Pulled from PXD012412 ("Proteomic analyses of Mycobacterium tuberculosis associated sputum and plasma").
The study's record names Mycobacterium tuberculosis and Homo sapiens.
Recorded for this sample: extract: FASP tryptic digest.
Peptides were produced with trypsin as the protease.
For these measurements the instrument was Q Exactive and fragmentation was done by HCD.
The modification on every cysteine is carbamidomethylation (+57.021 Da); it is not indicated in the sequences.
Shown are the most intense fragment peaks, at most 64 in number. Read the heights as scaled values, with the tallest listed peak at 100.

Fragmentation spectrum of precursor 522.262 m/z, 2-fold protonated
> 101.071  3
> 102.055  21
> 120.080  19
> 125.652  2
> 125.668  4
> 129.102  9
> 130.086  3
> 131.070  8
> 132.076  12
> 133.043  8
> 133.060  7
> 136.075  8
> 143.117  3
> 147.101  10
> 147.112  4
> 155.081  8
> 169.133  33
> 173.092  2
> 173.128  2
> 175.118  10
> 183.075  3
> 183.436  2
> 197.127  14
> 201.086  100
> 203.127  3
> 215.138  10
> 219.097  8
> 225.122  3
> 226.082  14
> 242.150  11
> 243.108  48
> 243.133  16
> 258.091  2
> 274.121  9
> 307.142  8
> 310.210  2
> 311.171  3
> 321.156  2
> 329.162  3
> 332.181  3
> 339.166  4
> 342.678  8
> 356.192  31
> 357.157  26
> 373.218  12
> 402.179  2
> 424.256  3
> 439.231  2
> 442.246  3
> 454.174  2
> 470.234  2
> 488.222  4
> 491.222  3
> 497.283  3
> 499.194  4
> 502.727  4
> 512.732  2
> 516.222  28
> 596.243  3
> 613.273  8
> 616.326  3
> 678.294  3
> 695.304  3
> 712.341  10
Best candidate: NQLCPVIEA (very high, 99%)
Modified residues: only the fixed ones
Elemental formula: C44H74N12O15S
Monoisotopic mass: 1042.5117 Da
Share of listed intensity explained: 69%
Protein match: BPI fold-containing family B member 1 (BPIFB1, Q8TDL5)
Residues: 198-206
Measured neutral mass: 1042.509 Da
Termini: one end was not made by the enzyme
Assignments: 101.071: imm. Q, 102.055: imm. E, 133.043: imm. C(cam), 169.133: internal-PV-CO, 197.127: internal-PV, 201.086: y2-H2O, 215.138: internal-IE-CO, 219.097: y2, 225.122: internal-IE-H2O, 226.082: b2-NH3, 242.150: internal-QL, 243.108: b2, 243.133: internal-IE, 258.091: internal-CP, 274.121: internal-LC, 310.210: internal-PVI, 332.181: y3, 339.166: b3-NH3, 356.192: b3, 357.157: internal-CPV, 402.179: internal-QLC, 499.194: b4-NH3, 516.222: b4, 596.243: b5-NH3, 613.273: b5, 712.341: b6